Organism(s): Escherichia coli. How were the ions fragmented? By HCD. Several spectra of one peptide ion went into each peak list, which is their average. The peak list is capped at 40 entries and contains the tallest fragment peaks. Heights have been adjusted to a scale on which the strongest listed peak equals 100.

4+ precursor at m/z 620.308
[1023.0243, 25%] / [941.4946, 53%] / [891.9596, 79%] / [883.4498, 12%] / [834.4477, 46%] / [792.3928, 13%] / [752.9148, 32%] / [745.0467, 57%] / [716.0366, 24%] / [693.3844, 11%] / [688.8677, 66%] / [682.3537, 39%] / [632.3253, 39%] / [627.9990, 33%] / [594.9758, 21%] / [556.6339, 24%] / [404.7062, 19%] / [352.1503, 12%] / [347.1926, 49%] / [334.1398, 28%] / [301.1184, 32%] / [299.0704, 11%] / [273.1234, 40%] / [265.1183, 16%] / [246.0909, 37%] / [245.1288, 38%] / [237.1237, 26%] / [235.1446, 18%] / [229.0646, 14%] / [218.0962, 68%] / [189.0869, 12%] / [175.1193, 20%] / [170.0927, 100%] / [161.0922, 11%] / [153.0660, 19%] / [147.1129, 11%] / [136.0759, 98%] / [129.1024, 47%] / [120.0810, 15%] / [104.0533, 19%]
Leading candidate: NMSTYVDYKINLLDDNRFTR
Conf.: 99%
Modifications: none
Theoretical neutral mass: 2477.2009 Da
Matched intensity: 75%
Fragment assignments: 136.0759 imm Y; 891.9596 y14^2+; 218.0962 a2; 688.8677 y11^2+; 745.0467 y18^3+; 941.4946 y15^2+; 347.1926 y5^2+; 834.4477 y13^2+; 632.3253 y10^2+; 682.3537 y16^3+; 246.0909 b2; 627.9990 y15^3+; 752.9148 y12^2+; 334.1398 internal STY-H2O; 237.1237 internal TY-CO; 1023.0243 y16^2+; 716.0366 y17^3+; 556.6339 y13^3+; 594.9758 y14^3+; 175.1193 y1; 104.0533 imm M; 404.7062 y6^2+; 265.1183 internal TY; 120.0810 imm F; 229.0646 b2-NH3; 883.4498 y14-NH3^2+; 352.1503 internal STY; 189.0869 internal ST; 693.3844 y5; 161.0922 internal ST-CO